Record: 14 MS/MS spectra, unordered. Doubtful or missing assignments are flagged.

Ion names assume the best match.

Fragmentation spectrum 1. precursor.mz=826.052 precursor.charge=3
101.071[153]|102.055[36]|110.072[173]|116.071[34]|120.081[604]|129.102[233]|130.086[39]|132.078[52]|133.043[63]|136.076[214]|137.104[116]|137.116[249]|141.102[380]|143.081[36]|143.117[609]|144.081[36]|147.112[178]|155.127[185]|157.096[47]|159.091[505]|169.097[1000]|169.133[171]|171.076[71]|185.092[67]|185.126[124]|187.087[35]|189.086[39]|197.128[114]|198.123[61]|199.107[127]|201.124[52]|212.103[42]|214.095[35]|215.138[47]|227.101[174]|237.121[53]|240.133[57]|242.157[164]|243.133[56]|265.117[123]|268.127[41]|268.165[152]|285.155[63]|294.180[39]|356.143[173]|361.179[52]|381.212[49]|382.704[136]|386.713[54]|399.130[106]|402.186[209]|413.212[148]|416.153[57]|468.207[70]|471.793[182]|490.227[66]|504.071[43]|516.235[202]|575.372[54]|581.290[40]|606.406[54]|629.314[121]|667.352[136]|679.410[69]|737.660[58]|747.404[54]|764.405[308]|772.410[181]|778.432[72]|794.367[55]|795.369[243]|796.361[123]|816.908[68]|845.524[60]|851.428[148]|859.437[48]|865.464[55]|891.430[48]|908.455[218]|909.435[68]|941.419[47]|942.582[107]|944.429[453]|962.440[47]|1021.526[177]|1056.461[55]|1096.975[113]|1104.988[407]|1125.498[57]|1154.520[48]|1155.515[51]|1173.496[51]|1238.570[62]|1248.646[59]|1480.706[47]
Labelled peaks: 147.112 y1 +K | 667.352 y6 | 764.405 y7 +P | 382.704 y7(2+) | 851.428 y8 +S | 795.369 y14(2+) | 962.440 y17(2+) +C[+57.0215]SS | 1056.461 y19(2+) +ST | 1104.988 y20(2+) +P | 1154.520 y21(2+) +V | 169.097 b2 +AP | 268.165 b3 +V | 129.102 y1-H2O | 130.086 y1-NH3 | 201.124 y2-NH3 | 141.102 a2 | 1238.570 precursor(2+) | 294.180 int(PVP) | 381.212 int(PVPS) | 101.071 immonium Q | 102.055 immonium E | 110.072 immonium H | 120.081 immonium F | 133.043 immonium C(cam)
Likeliest peptide: APVPSTC[+57.0215]SSTFPEELSPPSHQAK with a sodium ion in place of a proton (+21.982 Da) (unlocalised) (confidence 40%); or something unlisted (confidence 60%)

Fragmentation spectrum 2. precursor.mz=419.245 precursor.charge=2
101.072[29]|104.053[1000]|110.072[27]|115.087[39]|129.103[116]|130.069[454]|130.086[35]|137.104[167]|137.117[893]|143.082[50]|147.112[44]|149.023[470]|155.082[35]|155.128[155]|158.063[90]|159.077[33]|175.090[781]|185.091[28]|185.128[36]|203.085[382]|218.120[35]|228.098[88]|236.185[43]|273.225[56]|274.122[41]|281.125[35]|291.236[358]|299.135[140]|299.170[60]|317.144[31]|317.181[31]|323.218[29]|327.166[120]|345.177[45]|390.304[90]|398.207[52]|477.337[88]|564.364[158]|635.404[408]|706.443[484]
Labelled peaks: 155.128 y1 +K[+8.0142] | 291.236 y2 +K[+8.0142] | 390.304 y3 +V | 477.337 y4 +S | 564.364 y5 +S | 635.404 y6 +A | 706.443 y7 +A | 203.085 b2 +MA | 274.122 b3 +A | 137.117 y1-H2O | 273.225 y2-H2O | 175.090 a2 | 115.087 int(AA-CO) | 143.082 int(AA) | 159.077 int(AS) | 236.185 int(VK[+8.0142]) | 317.144 int(AASS) | 323.218 int(SVK[+8.0142]) | 345.177 int(ASSV) | 104.053 immonium M
Likeliest peptide: MAASSVK[+8.0142]K[+8.0142] (confidence 99%)

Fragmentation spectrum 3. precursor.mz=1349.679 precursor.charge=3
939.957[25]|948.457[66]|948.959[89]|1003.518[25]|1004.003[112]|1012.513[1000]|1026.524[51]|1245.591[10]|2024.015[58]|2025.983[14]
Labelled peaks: 2024.015 b20 | 1012.513 b20(2+) | 1003.518 b20-H2O(2+) | 1004.003 b20-NH3(2+)
Likeliest peptide: DPPVHLLQASSSAQSTPGHLFPNVPAQEASK[+8.0142]SASHK[+8.0142]GSR[+10.0083] (confidence 40%); or LVFPSSTGSHFSMLGIGDIVMPGLLLC[+57.0215]FVLRYDNYK (confidence 20%); or something unlisted (confidence 40%)
More than one sequence is compatible with the scan.

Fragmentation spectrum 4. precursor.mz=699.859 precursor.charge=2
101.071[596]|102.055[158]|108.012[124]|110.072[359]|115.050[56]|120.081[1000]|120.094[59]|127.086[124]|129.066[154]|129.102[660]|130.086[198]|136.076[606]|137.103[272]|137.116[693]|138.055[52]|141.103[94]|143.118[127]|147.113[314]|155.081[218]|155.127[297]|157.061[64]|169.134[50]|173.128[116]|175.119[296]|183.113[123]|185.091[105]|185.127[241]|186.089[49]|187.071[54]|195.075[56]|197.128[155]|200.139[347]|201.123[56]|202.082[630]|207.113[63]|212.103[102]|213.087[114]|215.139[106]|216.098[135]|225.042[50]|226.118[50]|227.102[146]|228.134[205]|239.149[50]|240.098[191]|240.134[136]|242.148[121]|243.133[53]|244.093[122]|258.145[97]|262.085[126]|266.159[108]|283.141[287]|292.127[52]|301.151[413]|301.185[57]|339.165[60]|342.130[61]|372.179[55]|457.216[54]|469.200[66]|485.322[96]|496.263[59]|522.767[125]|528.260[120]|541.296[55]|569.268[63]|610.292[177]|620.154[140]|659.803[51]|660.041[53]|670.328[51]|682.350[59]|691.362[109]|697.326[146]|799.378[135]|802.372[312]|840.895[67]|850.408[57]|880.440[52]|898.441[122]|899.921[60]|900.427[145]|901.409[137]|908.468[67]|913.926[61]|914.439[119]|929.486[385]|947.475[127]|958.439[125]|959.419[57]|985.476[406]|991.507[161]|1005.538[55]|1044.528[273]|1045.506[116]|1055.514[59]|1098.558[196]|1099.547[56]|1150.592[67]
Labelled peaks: 185.127 y1 +R[+10.0083] | 541.296 y5 | 670.328 y6 +E | 799.378 y7 +E | 898.441 y8 +V | 985.476 y9 +S | 1098.558 y10 +L | 202.082 b2 +SN | 301.151 b3 +V | 880.440 y8-H2O | 283.141 b3-H2O | 102.055 immonium E
Likeliest peptide: SNVLSVEEGEGLR[+10.0083] (confidence 99%)

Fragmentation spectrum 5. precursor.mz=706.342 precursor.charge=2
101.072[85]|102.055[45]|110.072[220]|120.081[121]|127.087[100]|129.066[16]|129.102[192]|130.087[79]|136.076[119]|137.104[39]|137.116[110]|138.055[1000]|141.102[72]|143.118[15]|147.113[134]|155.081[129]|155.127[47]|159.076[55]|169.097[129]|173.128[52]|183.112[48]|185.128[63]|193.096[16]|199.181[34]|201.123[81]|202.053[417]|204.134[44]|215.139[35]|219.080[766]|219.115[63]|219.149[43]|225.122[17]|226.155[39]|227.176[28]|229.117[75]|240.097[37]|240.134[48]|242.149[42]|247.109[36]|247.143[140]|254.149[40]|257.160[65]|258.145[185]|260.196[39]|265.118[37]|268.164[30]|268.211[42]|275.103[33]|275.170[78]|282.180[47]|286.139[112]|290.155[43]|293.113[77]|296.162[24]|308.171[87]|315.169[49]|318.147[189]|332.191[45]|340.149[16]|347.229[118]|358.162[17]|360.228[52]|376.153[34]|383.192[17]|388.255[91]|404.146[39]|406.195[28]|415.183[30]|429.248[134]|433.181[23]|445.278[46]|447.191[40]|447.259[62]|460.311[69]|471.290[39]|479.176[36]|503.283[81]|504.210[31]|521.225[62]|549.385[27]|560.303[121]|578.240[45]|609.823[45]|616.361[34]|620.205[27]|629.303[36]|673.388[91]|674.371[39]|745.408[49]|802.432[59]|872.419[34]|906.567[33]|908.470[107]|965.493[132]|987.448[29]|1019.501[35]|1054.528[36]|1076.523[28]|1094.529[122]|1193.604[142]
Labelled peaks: 147.113 y1 +K | 275.170 y2 +Q | 388.255 y3 +L | 560.303 y4 +D[+57.0215] | 673.388 y5 +I | 802.432 y6 +E | 965.493 y7 +Y | 1094.529 y8 +E | 1193.604 y9 +V | 219.080 b2 +AM[+15.9949] | 318.147 b3 +V | 447.191 b4 +E | 129.102 y1-H2O | 130.087 y1-NH3 | 257.160 y2-H2O | 258.145 y2-NH3 | 1076.523 y8-H2O | 155.081 b2-CH4SO | 254.149 b3-CH4SO | 383.192 b4-CH4SO | 290.155 a3 | 376.153 int(M[+15.9949]VE) | 406.195 int(YEI) | 415.183 int(EID[+57.0215]) | 521.225 int(VEYE) | 101.072 immonium Q | 102.055 immonium E | 136.076 immonium Y
Likeliest peptide: AM[+15.9949]VEYEID[+57.0215]LQK (confidence 65%); or something unlisted (confidence 35%)

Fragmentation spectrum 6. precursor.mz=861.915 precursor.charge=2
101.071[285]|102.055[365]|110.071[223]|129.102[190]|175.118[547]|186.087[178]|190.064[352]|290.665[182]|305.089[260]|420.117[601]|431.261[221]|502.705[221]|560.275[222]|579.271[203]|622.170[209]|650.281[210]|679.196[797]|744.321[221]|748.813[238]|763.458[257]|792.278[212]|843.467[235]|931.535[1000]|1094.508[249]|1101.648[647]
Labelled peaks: 175.118 y1 +R | 763.458 y6 | 931.535 y8 +AP | 1101.648 y10 +GL | 305.089 b2 +[+57.0215]-C[+57.0215]S | 420.117 b3 +D | 622.170 b5 +SD | 679.196 b6 +G | 792.278 b7 +L | 190.064 a1 | 101.071 immonium Q | 110.071 immonium H
Likeliest peptide: [+57.0215]-C[+57.0215]SDSDGLAPPQHLIR (confidence 75%); or something unlisted (confidence 25%)

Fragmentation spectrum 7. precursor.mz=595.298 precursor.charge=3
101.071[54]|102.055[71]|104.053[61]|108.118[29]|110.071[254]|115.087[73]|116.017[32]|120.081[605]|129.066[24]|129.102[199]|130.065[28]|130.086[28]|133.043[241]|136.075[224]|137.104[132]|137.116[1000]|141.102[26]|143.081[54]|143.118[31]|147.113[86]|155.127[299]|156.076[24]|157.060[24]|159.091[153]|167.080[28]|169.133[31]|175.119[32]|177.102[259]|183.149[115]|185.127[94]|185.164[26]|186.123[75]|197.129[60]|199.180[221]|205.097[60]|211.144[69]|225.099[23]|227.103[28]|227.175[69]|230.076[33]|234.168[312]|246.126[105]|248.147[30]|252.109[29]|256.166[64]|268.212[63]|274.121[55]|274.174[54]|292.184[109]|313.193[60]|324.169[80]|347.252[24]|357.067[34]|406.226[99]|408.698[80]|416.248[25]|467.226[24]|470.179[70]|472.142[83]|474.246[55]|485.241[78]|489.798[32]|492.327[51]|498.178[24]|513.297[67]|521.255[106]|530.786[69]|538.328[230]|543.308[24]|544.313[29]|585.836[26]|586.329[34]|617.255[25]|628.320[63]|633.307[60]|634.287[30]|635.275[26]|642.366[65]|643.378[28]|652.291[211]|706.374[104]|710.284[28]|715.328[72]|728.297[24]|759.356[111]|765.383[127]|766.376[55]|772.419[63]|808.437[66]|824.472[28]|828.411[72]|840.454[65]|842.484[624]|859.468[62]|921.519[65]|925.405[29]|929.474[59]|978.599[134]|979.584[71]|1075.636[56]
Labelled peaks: 155.127 y1 +K[+8.0142] | 292.184 y2 +H | 406.226 y3 +N | 521.255 y4 +D | 652.291 y5 +M | 765.383 y6 +I | 925.405 y7 +C[+57.0215] | 227.175 b2 +LL | 492.327 b4 +K[+8.0142]E | 859.468 b7 +YGF | 137.116 y1-H2O | 274.174 y2-H2O | 634.287 y5-H2O | 635.275 y5-NH3 | 199.180 a2 | 498.178 int(MDNH) | 102.055 immonium E | 104.053 immonium M | 110.071 immonium H | 120.081 immonium F | 133.043 immonium C(cam) | 136.075 immonium Y
Likeliest peptide: LLK[+8.0142]EYGFC[+57.0215]IMDNHK[+8.0142] (confidence 99%)

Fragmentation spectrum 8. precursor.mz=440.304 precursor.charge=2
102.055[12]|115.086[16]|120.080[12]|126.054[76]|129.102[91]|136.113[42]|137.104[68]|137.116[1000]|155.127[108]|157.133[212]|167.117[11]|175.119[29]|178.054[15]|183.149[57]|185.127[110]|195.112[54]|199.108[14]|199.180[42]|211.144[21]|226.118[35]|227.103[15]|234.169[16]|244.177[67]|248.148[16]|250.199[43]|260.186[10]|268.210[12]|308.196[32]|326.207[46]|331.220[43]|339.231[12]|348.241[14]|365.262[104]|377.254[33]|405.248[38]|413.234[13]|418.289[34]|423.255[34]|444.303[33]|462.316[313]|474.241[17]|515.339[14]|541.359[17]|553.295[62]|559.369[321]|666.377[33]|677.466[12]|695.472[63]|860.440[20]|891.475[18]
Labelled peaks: 155.127 y1 +K[+8.0142] | 268.210 y2 +I | 365.262 y3 +P | 462.316 y4 +P | 559.369 y5 +P | 695.472 y6 +K[+8.0142] | 348.241 y6(2+) | 185.127 b2 +AL | 418.289 b4 +K[+8.0142]P | 515.339 b5 +P | 137.116 y1-H2O | 250.199 y2-H2O | 444.303 y4-H2O | 167.117 b2-H2O | 157.133 a2 | 308.196 int(PPI) | 331.220 int(K[+8.0142]PP) | 405.248 int(PPPI)
Likeliest peptide: ALK[+8.0142]PPPIK[+8.0142] (confidence 99%)

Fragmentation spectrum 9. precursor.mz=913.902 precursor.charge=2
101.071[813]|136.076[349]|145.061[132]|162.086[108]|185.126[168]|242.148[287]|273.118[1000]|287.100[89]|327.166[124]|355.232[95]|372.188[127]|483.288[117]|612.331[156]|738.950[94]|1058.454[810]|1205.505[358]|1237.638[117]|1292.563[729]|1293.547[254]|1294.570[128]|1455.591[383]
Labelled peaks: 185.126 y1 +R[+10.0083] | 242.148 y2 +G | 355.232 y3 +L | 483.288 y5 +GA | 612.331 y6 +E | 1058.454 y10 | 1205.505 y11 +F | 1292.563 y12 +S | 145.061 b2 +SG | 273.118 b3 +Q | 372.188 b4 +V | 101.071 immonium Q | 136.076 immonium Y
Likeliest peptide: SGQVYSFGC[+57.0215]NDEGALGR[+10.0083] (confidence 99%)

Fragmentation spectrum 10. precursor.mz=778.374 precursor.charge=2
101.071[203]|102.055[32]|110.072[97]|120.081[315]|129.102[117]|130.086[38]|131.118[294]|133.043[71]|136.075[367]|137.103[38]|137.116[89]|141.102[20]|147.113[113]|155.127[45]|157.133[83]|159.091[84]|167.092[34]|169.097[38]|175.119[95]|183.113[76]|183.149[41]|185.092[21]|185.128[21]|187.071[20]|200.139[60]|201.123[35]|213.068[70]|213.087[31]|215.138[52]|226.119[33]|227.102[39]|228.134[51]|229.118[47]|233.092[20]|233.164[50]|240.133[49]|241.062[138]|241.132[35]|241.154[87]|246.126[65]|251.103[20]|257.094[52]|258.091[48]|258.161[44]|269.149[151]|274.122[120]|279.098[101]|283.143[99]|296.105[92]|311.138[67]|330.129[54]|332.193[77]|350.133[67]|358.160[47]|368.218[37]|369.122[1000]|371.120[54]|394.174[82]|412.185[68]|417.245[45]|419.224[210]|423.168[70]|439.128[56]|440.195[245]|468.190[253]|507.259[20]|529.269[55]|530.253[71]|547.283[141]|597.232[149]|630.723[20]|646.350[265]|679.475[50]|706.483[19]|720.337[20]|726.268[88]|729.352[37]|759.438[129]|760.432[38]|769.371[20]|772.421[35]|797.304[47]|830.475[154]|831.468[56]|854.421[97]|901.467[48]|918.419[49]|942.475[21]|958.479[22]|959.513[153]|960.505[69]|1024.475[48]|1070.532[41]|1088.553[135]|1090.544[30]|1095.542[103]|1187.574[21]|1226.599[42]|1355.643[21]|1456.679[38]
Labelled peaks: 147.113 y1 +K | 332.193 y3 +GQ | 419.224 y4 +S | 547.283 y5 +Q | 646.350 y6 +V | 759.438 y7 +I | 830.475 y8 +A | 959.513 y9 +E | 1088.553 y10 +E | 241.062 b2 +C[+39.9949]P | 369.122 b3 +Q | 468.190 b4 +V | 597.232 b5 +E | 726.268 b6 +E | 797.304 b7 +A | 129.102 y1-H2O | 130.086 y1-NH3 | 529.269 y5-H2O | 530.253 y5-NH3 | 942.475 y9-NH3 | 1070.532 y10-H2O | 213.068 a2 | 440.195 a4 | 769.371 precursor-H2O(2+) | 330.129 int(EEA) | 358.160 int(VEE) | 101.071 immonium Q | 102.055 immonium E
Likeliest peptide: C[+39.9949]PQVEEAIVQSGQK (confidence 75%); or something unlisted (confidence 25%)

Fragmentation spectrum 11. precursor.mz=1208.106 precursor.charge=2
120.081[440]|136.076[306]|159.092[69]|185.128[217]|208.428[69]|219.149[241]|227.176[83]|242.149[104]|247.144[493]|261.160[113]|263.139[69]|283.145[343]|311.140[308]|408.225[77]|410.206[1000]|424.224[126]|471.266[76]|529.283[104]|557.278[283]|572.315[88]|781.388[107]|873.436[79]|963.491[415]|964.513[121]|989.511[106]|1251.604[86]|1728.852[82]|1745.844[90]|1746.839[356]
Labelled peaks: 471.266 y4 | 572.315 y5 +T | 963.491 y8 +PFF | 1251.604 y11 +SSN | 781.388 y14(2+) +PVN | 1745.844 y16 +PS | 873.436 y16(2+) | 247.144 b2 +FV | 410.206 b3 +Y | 557.278 b4 +F | 1728.852 y16-NH3 | 219.149 a2 | 529.283 a4 | 261.160 int(FL) | 263.139 int(VY) | 283.145 int(YF-CO) | 311.140 int(YF) | 424.224 int(YFL) | 120.081 immonium F | 136.076 immonium Y
Likeliest peptide: FVYFLPSPVNSSNPFFTSQTK[+8.0142] (confidence 90%)

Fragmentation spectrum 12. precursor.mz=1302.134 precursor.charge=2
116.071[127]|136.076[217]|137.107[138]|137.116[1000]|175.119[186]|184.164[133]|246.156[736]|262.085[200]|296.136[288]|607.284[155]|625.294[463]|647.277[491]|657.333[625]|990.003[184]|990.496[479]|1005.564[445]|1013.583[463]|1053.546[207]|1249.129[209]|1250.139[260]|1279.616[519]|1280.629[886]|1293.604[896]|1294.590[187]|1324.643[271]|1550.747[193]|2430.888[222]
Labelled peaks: 175.119 y1 +R | 246.156 y2 +A | 657.333 y6 | 296.136 b3 +GHT | 647.277 b6 +VTE[+21.9819] | 1324.643 b12 | 1550.747 b14 +PE
Likeliest peptide: GHTVTEPIQPLEPELPGEGQPEAR and a sodium ion in place of a proton (+21.982 Da), position not fixed by the fragments (confidence 40%); or something unlisted (confidence 60%)

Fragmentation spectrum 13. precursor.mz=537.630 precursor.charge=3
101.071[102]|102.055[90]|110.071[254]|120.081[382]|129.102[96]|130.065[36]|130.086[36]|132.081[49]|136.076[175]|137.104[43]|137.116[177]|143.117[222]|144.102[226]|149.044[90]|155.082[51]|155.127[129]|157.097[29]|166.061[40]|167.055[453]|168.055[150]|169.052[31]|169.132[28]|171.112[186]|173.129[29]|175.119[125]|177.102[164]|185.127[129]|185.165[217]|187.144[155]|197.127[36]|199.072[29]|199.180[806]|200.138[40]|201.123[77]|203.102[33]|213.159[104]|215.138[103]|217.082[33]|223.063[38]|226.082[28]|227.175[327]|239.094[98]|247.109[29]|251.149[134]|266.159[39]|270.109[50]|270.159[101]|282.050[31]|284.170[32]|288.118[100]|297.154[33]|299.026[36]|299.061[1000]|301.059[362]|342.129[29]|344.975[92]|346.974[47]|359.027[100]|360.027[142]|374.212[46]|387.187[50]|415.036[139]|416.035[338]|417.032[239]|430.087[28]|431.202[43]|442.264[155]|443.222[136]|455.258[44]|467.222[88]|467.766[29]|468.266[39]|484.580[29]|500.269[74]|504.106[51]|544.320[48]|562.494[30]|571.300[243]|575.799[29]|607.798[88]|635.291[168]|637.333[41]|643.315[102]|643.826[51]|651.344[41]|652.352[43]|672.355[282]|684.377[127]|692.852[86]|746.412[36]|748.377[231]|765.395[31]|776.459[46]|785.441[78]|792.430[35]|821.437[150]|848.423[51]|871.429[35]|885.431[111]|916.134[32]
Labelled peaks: 155.127 y1 +K[+8.0142] | 284.170 y2 +E | 431.202 y3 +M[+15.9949] | 635.291 y5 +GF | 748.377 y6 +L | 885.431 y7 +H | 443.222 y7(2+) | 607.798 y10(2+) +TDI | 643.315 y11(2+) +A | 692.852 y12(2+) +V | 227.175 b2 +IL | 137.116 y1-H2O | 266.159 y2-H2O | 684.377 y6-CH4SO | 821.437 y7-CH4SO | 575.799 y10-CH4SO(2+) | 199.180 a2 | 270.109 int(ATD-H2O) | 288.118 int(ATD) | 387.187 int(VATD) | 467.222 int(TDIH) | 102.055 immonium E | 110.071 immonium H | 120.081 immonium F
Likeliest peptide: ILVATDIHLGFM[+15.9949]EK[+8.0142] (confidence 99%)

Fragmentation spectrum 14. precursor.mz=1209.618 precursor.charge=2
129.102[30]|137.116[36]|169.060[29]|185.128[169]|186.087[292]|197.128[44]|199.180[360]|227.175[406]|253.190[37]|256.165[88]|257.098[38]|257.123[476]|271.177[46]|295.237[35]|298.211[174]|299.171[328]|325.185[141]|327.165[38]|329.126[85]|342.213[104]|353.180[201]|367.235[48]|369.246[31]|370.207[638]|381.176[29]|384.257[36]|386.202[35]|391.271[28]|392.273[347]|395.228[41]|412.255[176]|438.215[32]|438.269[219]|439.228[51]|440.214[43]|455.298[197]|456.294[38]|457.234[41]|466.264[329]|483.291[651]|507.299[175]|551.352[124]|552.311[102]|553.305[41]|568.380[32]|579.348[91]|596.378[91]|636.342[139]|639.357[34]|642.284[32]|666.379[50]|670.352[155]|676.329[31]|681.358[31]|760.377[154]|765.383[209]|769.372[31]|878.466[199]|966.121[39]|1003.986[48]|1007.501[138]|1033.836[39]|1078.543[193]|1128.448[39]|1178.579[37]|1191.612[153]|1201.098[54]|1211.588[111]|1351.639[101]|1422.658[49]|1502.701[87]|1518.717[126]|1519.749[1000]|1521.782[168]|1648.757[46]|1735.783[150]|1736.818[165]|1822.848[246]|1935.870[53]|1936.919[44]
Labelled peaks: 185.128 y1 +R[+10.0083] | 256.165 y2 +A | 392.273 y3 +K[+8.0142] | 507.299 y4 +D | 636.342 y5 +E | 765.383 y6 +E | 878.466 y7 +I | 1007.501 y8 +E | 1078.543 y9 +A | 1191.612 y10 +L | 1351.639 y11 +C[+57.0215] | 676.329 y11(2+) | 1519.749 y13 +PA | 760.377 y13(2+) | 1822.848 y16 +SSE | 1003.986 y18(2+) +AL | 227.175 b2 +II | 298.211 b3 +A | 412.255 b4 +N | 483.291 b5 +A | 596.378 b6 +L | 1502.701 y13-NH3 | 395.228 b4-NH3 | 466.264 b5-NH3 | 579.348 b6-NH3 | 666.379 b7-NH3 | 199.180 a2 | 384.257 a4 | 455.298 a5 | 568.380 a6 | 1201.098 precursor-NH3(2+) | 186.087 int(AN) | 257.123 int(ANA) | 299.171 int(IAN) | 329.126 int(PAC[+57.0215]) | 370.207 int(IANA) | 386.202 int(NALS)
Likeliest peptide: IIANALSSEPAC[+57.0215]LAEIEEDK[+8.0142]AR[+10.0083] (confidence 99%)

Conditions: Sample: Homo sapiens. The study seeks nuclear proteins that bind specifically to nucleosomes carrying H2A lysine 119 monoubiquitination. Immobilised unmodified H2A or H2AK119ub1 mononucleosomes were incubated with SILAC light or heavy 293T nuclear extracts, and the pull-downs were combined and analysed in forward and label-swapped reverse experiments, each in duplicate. Recorded for this sample: strain: HEK293T; material: nuclear extract pull-down; extract: mononucleosome pull-down, in-gel digest; bait: H2AK119ub1 mononucleosome and unmodified H2A mononucleosome mixed. Proteins were proteolysed with trypsin. Run on Q Exactive, fragmented with HCD.